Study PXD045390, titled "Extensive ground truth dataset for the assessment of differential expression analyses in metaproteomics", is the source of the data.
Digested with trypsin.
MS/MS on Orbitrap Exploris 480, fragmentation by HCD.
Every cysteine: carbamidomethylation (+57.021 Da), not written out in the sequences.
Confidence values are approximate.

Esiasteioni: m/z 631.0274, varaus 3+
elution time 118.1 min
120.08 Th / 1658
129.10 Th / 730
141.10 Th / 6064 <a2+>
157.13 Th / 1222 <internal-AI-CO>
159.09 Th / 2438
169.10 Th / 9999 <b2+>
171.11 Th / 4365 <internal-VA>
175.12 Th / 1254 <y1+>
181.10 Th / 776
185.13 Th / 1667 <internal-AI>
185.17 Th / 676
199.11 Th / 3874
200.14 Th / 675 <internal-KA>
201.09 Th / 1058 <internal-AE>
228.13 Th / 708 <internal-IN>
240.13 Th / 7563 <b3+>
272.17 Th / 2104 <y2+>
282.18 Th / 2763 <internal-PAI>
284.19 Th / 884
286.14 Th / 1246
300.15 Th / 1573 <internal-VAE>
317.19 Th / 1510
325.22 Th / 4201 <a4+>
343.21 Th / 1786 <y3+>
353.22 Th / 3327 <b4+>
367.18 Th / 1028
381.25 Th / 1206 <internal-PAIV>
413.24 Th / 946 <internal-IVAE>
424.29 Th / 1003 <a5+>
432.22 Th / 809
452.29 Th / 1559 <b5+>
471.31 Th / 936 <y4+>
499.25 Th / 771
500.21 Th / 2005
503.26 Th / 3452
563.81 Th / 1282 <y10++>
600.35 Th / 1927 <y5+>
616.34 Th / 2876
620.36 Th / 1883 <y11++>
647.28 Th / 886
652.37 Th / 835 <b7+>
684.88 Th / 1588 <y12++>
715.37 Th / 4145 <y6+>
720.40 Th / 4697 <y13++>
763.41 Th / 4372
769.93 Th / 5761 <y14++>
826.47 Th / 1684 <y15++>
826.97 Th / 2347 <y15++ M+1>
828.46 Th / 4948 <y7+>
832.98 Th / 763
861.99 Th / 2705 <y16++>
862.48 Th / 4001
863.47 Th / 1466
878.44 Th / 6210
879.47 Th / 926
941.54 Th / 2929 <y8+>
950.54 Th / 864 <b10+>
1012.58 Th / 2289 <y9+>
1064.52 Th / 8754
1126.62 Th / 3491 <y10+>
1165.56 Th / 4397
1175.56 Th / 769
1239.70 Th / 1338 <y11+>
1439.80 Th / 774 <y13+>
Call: APAIVAEINALLDEKAPR
Confidence: 99%
Formula: C84H143N23O26
Calculated monoisotopic mass: 1890.0575 Da
Explained intensity: 64%
Cleavages seen: 16 of 17
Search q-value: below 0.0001
Protein: Thiamine-phosphate pyrophosphorylase like protein (thiE2, Q1MC02)
Protein positions: 197-214